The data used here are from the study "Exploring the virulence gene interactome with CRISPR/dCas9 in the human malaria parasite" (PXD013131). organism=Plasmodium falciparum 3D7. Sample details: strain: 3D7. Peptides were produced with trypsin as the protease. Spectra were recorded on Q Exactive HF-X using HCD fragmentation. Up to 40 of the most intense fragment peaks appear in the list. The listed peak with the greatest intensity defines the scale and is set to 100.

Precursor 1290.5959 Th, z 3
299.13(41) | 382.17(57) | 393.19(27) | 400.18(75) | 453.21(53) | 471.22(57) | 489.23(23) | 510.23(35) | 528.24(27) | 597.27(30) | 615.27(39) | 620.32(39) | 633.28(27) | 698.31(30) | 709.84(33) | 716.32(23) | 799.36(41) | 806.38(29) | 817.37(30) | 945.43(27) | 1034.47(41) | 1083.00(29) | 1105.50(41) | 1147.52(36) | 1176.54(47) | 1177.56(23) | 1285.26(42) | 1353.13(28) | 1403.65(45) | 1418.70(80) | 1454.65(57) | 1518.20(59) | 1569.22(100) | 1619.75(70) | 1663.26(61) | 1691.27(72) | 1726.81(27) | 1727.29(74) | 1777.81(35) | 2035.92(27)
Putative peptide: GASTTAGSTTGATTGANAVQSKDETADKNAANNGEQVMSR (strong)
Mods: none; Mass error: -1.8 ppm; Share of listed intensity explained: 59%; Cleavages seen: 15 of 39; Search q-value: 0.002; Protein: Knob-associated histidine-rich protein (PF3D7_0202000, Q9TY99); Residues: 596-635; Organism: Plasmodium falciparum; Observed mass: 3868.766 Da
Fragment assignments:
mz,ion
393.19,y3
620.32,y5
806.38,y7
1034.47,y9
1105.50,y10
1176.54,y11
1418.70,y13
709.84,y13^2
1353.13,y26^2
1403.65,y27^2
1518.20,y30^2
1691.27,y34^2
1726.81,y35^2
489.23,b6
633.28,b8
2035.92,b23
1083.00,b24^2
299.13,b4-H2O
400.18,b5-H2O
471.22,b6-H2O
528.24,b7-H2O
615.27,b8-H2O
716.32,b9-H2O
817.37,b10-H2O
945.43,b12-H2O
1147.52,b14-H2O